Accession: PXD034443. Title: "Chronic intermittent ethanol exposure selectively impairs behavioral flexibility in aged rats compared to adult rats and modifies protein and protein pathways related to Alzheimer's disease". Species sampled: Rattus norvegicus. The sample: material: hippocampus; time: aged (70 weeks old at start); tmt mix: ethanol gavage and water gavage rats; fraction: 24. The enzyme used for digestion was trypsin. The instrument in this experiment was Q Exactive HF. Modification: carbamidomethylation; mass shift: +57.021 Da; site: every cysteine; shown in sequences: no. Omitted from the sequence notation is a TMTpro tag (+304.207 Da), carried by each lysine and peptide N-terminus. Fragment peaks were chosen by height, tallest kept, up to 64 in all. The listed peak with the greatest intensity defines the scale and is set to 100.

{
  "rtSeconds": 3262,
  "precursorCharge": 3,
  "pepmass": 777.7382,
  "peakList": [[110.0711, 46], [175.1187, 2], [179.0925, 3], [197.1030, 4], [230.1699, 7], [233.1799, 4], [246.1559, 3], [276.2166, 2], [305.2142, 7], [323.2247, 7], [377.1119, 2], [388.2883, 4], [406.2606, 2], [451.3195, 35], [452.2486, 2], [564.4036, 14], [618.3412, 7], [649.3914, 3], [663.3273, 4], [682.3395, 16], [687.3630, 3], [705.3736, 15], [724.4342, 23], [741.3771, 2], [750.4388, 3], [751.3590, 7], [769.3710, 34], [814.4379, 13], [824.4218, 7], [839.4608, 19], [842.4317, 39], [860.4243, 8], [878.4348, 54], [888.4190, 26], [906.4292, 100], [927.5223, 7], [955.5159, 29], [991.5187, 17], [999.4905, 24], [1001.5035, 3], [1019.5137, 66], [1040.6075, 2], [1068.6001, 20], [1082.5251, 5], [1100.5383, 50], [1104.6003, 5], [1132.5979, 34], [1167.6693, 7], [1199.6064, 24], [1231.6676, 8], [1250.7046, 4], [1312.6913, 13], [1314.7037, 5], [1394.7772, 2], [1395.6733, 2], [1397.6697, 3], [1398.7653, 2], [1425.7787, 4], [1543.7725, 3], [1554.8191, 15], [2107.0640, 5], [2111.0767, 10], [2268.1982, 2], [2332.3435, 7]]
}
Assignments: 451.3195 y1 +K; 564.4036 y2 +L; 724.4342 y3 +C; 839.4608 y4 +D; 999.4905 y5 +C; 1100.5383 y6 +T; 1199.6064 y7 +V; 1312.6913 y8 +L; 1425.7787 y9 +L; 452.2486 b1 +M(+15.99); 682.3395 b3 +TE; 769.3710 b4 +S; 906.4292 b5 +H; 1019.5137 b6 +L; 1132.5979 b7 +L; 1231.6676 b8 +V; 1082.5251 y6-H2O; 618.3412 b3-CH4SO; 705.3736 b4-CH4SO; 751.3590 b4-H2O; 842.4317 b5-CH4SO; 888.4190 b5-H2O; 955.5159 b6-CH4SO; 1001.5035 b6-H2O; 1068.6001 b7-CH4SO; 1167.6693 b8-CH4SO; 1314.7037 b9-H2O; 1543.7725 b11-CH4SO; 741.3771 a4; 878.4348 a5; 991.5187 a6; 1104.6003 a7; 377.1119 int(TCD); 110.0711 imm(H); 305.2142 cleaved tag
Possible identities:
- M(+15.99)TESHLLVTCDCLK [99%]
Modifications: oxidation on M1
Formula: C86[13C]14H169N21[15N]4O31S3
Calculated mass: 2330.1930 Da
Mass error: -0.1 ppm
Matched intensity: 84%
Bonds covered: 12 of 13
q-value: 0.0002
Species: Rattus norvegicus